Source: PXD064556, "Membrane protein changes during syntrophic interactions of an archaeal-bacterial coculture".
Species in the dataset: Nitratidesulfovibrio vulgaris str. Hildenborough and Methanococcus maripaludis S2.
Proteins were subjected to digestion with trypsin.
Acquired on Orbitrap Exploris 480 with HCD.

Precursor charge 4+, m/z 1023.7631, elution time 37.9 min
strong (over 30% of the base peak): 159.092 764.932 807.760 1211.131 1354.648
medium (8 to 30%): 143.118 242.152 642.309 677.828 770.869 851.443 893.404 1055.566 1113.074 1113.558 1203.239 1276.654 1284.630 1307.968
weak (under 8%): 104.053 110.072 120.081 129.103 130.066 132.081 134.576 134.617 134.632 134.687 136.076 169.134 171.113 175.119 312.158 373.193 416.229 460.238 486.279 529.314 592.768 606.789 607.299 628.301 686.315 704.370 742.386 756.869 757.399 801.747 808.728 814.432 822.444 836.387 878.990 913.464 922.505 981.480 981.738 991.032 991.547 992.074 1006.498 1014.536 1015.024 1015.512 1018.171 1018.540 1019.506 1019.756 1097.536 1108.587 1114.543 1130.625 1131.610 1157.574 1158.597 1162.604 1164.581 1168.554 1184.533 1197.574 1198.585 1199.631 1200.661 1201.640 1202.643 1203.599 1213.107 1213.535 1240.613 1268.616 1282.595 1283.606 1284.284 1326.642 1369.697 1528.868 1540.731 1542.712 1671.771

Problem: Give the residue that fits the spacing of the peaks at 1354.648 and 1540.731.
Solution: The spacing of 186.083 matches tryptophan (W), whose residue mass is 186.079.

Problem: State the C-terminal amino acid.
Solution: The residue is arginine (R).

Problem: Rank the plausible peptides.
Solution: AVAMLDGRPADDAAWMPVDEHSLDIREPYLVELPSGR
Assignment confidence: 99%
Not ruled out: none

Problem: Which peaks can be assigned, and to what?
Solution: M immonium 104.05 | H immonium 110.07 | Y immonium 136.08 | a2 143.12 | W immonium 159.09 | b2 171.11 | y1 175.12 | b3 242.15 | int(PVD) 312.16 | b4 373.19 | y4 416.23 | b5 486.28 | y5 529.31 | b12 2+ 606.79 | b13 2+ 642.31 | b14 2+ 677.83 | y19 3+ 742.39 | y13 2+ 764.93 | b15 2+ 770.87 | y21 3+ 807.76 | b8 814.43 | y14 2+ 822.44 | b16 2+ 836.39 | y22 3+ 851.44 | y15 2+ 878.99 | y23 3+ 913.46 | y16 2+ 922.51 | y17 2+ 991.03 | parent-NH3 4+ 1019.51 | parent-NH3 4+ isotope 1019.76 | y18 2+ 1055.57 | b11 1097.54 | y19 2+ 1113.07 | y10 1130.63 | y20 2+ 1162.60 | y31 3+ 1164.58 | y21 2+ 1211.13 | y33 3+ 1240.61 | y22 2+ 1276.65 | b24 2+ 1282.60 | b13 1283.61 | y34 3+ 1284.28 | y35 3+ 1307.97 | b14 1354.65 | y23 2+ 1369.70 | y13 1528.87 | b15 1540.73 | b16 1671.77

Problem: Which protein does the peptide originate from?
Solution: Glycoside hydrolase family 57 N-terminal domain-containing protein (DVU_2472, Q728Y0, Nitratidesulfovibrio vulgaris), residues 181 to 217.